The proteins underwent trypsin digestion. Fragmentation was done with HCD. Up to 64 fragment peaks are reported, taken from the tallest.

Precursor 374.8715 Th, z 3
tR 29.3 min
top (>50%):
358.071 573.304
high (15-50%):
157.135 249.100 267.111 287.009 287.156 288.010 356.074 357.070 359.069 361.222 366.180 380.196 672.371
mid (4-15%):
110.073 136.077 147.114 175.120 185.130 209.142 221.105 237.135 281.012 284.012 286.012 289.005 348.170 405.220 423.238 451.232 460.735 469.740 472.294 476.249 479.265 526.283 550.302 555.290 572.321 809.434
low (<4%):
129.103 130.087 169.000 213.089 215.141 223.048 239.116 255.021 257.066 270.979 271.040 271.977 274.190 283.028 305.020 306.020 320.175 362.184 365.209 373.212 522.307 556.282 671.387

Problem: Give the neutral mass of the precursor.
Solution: The expression (m/z − 1.00728) × 3 evaluates to 1121.593 Da.

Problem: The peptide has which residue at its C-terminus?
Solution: That is arginine (R).

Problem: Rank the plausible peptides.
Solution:
#1 ALEHVPN[Deamidated]SVR	confident, 99%

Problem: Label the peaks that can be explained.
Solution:
* 110.07 = immonium H
* 157.14 = a2
* 175.12 = y1
* 185.13 = b2
* 209.14 = int. HV-CO
* 213.09 = int. PN[Deamidated]
* 237.14 = int. HV
* 239.12 = int. EH-CO
* 249.10 = int. EH-H2O
* 267.11 = int. EH
* 274.19 = y2
* 287.16 = y5++
* 348.17 = int. EHV-H2O
* 361.22 = y3
* 362.18 = int. LEH-H2O
* 366.18 = int. EHV
* 380.20 = int. LEH
* 405.22 = y7++
* 423.24 = a4
* 451.23 = b4
* 460.74 = y8-H2O++
* 469.74 = y8++
* 476.25 = y4
* 479.27 = int. LEHV
* 522.31 = a5
* 526.28 = y9++
* 550.30 = b5
* 555.29 = y5-H2O
* 556.28 = y5-NH3
* 573.30 = y5
* 672.37 = y6
* 809.43 = y7